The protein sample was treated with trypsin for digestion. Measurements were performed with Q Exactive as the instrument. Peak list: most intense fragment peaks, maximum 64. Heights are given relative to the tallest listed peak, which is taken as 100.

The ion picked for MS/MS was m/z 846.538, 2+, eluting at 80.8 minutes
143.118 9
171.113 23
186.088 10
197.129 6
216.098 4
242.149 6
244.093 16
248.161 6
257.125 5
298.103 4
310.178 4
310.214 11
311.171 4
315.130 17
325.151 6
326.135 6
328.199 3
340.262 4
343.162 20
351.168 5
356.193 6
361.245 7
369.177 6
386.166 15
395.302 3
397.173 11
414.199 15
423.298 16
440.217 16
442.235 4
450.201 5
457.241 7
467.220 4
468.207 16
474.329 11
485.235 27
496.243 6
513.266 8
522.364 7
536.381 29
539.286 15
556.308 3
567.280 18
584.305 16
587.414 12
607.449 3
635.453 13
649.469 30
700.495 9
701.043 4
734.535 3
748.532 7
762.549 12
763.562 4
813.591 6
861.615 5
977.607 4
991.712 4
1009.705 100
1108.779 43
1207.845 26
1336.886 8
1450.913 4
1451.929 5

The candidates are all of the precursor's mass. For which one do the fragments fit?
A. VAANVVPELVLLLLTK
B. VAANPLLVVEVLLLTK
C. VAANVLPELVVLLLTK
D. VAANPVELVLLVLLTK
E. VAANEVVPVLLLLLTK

It is E, VAANEVVPVLLLLLTK. Matched b and y fragment ions: 10 for A, 9 for B, 9 for C, 8 for D and 16 for E.

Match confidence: 99%
Identified fragments:
- a2, 143.118
- b2, 171.113
- int. AN, 186.088
- int. VP, 197.129
- int. NE-CO, 216.098
- b3, 242.149
- int. NE, 244.093
- y2, 248.161
- int. AAN, 257.125
- int. PVL, 310.214
- int. ANE, 315.130
- int. NEV-H2O, 325.151
- a4, 328.199
- int. LLL, 340.262
- int. NEV, 343.162
- b4, 356.193
- y3, 361.245
- int. AANE, 386.166
- int. ANEV, 414.199
- int. PVLL, 423.298
- a5, 457.241
- b5-H2O, 467.220
- b5-NH3, 468.207
- y4, 474.329
- b5, 485.235
- int. PVLLL, 536.381
- a6, 556.308
- b6-NH3, 567.280
- b6, 584.305
- y5, 587.414
- int. PVLLLL, 649.469
- y6, 700.495
- y7, 813.591
- y9, 1009.705
- y10, 1108.779
- y11, 1207.845
- y12, 1336.886
- y13, 1450.913